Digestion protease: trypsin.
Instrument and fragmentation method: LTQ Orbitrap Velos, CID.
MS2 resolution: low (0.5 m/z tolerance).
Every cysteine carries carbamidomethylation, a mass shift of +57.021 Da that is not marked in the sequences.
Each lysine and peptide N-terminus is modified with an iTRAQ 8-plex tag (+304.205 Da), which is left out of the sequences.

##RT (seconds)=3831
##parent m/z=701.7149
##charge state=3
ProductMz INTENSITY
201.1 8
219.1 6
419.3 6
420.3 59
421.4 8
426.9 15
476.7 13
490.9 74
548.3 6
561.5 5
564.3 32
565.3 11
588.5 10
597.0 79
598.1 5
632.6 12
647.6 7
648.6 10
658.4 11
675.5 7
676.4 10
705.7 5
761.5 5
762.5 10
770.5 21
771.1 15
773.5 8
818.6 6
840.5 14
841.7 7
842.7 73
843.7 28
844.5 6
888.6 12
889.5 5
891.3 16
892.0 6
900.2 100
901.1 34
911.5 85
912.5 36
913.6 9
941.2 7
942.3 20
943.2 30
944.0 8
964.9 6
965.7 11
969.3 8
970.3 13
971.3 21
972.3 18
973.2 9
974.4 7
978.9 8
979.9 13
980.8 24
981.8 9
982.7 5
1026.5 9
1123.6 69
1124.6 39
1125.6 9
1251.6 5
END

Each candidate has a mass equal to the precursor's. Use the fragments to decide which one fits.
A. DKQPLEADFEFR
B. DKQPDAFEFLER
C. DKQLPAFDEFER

B
The counts of b and y ions that match are 12 for A, 18 for B and 12 for C.

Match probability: 0.99
Ions assigned:
  911.5 y7
  597.0 b5++
  490.9 b3++
  842.7 y11++
  1123.6 y9
  420.3 b1
  1124.6 y9 isotope
  912.5 y7 isotope
  564.3 y4
  770.5 b8++
  426.9 b2++
  840.5 y6
  632.6 b6++
  565.3 y4 isotope
  676.4 y5-NH3
  1026.5 y8
  421.4 b1 isotope
  675.5 y5-H2O
  964.9 b11++
  1251.6 y10
  761.5 b8-H2O++